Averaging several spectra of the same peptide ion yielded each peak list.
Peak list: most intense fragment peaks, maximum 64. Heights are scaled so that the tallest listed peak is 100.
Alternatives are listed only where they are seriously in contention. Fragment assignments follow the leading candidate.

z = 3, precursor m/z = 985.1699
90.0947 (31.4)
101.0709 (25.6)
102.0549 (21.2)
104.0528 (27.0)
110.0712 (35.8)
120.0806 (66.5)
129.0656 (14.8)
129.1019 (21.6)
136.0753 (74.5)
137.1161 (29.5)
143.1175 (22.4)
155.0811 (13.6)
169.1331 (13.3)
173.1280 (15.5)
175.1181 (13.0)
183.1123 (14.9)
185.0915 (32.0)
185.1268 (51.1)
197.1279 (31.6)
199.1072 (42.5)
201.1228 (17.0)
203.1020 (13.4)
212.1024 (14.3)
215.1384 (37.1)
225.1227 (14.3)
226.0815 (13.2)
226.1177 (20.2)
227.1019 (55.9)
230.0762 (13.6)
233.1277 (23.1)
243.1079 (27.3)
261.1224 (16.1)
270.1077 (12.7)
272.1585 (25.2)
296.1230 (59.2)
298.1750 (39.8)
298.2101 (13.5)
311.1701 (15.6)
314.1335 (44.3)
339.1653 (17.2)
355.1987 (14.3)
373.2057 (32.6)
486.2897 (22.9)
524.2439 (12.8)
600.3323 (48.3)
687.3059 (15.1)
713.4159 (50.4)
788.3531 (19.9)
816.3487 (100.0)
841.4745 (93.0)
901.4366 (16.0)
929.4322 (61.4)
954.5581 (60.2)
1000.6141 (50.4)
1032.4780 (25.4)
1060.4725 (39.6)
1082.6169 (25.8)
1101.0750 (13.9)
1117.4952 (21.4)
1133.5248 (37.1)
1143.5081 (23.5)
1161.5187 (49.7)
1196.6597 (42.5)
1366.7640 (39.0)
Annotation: [(185.1268, "y1 +R[Label:13C(6)15N(4)]"), (272.1585, "y2 +S"), (373.2057, "y3 +T"), (486.2897, "y4 +L"), (600.3323, "y5 +N"), (713.4159, "y6 +L"), (841.4745, "y7 +Q"), (954.5581, "y8 +I"), (1082.6169, "y9 +Q"), (1196.6597, "y10 +N"), (1366.7640, "y12 +GL"), (524.2439, "b4"), (687.3059, "b5 +Y"), (816.3487, "b6 +E"), (929.4322, "b7 +I"), (1060.4725, "b8 +M"), (1161.5187, "b9 +T"), (355.1987, "y3-H2O"), (1143.5081, "b9-H2O"), (788.3531, "a6"), (901.4366, "a7"), (1032.4780, "a8"), (1133.5248, "a9"), (173.1280, "int SI-CO"), (183.1123, "int SI-H2O"), (197.1279, "int LT-H2O"), (199.1072, "int TP"), (201.1228, "int SI"), (215.1384, "int LT"), (227.1019, "int PE"), (243.1079, "int NQ"), (296.1230, "int PES-H2O"), (314.1335, "int PES"), (101.0709, "Q immonium"), (102.0549, "E immonium"), (104.0528, "M immonium"), (136.0753, "Y immonium")]
Likeliest peptide: NR[Label:13C(6)15N(4)]ENYEIMTPESIGLNQIQLNLTSR[Label:13C(6)15N(4)]
Confidence: 0.99
Modifications: a heavy SILAC label on R2 and a heavy SILAC label on R25
Intensity explained: 70%
Bonds covered: 17 of 24
Taxon: Escherichia coli
Order taken from the database: N1-N4, P10-I13, G14-L15

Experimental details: Sample: Escherichia coli. Fragmented by HCD.